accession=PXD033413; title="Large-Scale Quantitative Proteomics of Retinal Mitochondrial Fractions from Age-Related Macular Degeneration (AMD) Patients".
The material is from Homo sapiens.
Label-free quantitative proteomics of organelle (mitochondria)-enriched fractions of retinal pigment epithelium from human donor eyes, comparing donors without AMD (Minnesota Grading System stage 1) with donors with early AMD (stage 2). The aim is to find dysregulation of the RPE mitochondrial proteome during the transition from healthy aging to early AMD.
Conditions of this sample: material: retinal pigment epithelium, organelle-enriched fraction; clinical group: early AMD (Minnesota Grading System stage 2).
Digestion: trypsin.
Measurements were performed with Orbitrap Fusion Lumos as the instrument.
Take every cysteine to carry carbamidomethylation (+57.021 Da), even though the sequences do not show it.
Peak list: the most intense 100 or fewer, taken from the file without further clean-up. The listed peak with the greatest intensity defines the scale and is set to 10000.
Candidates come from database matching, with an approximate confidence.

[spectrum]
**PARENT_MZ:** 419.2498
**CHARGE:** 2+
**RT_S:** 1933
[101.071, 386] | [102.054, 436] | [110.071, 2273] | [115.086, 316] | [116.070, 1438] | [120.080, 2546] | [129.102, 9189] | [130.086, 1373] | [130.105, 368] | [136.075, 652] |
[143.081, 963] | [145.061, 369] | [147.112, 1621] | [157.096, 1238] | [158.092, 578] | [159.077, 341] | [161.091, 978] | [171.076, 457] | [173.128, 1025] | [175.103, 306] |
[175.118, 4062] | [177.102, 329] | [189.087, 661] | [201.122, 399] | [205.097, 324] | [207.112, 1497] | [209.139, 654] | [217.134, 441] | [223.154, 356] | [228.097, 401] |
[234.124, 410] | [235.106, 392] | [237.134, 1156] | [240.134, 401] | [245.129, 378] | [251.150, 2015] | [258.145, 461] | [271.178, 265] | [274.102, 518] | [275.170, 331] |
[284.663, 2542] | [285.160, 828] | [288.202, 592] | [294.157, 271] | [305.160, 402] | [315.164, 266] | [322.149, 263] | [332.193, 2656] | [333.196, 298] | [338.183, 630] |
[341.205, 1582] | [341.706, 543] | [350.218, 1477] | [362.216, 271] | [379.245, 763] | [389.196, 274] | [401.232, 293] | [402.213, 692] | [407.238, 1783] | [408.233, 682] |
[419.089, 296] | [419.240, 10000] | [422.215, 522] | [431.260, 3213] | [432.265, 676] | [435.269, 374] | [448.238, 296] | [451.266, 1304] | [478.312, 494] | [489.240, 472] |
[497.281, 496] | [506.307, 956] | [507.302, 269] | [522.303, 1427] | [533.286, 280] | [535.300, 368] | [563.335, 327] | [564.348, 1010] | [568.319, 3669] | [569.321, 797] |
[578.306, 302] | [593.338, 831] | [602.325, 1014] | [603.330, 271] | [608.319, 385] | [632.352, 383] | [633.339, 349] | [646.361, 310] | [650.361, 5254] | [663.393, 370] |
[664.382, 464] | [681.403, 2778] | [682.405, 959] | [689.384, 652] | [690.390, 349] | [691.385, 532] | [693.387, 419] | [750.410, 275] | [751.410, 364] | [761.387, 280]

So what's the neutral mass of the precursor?
836.485 Da, the result of (m/z minus 1.00728) times 2.

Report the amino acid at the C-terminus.
K, lysine.

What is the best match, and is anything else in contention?
1) VGHIGNLK - 0.85
2) something else - 0.15

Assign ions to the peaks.
  110.071 H immonium
  129.102 a2
  130.086 y1-NH3
  130.105 a2 isotope
  147.112 y1
  157.096 b2
  294.157 b3
  341.205 y6²⁺
  341.706 y6²⁺ isotope
  379.245 a4
  407.238 b4
  422.215 int. HIGN
  431.260 y4
  432.265 y4 isotope
  578.306 b6
  663.393 a7
  664.382 y6-NH3
  681.403 y6
  682.405 y6 isotope
  691.385 b7
Likely interfering peptide: SGEILYR (2+), giving b2 145.061, y1 175.118, b3 274.102, y2 338.183, y3 451.266, y4 564.348, y5 693.387, y6 750.410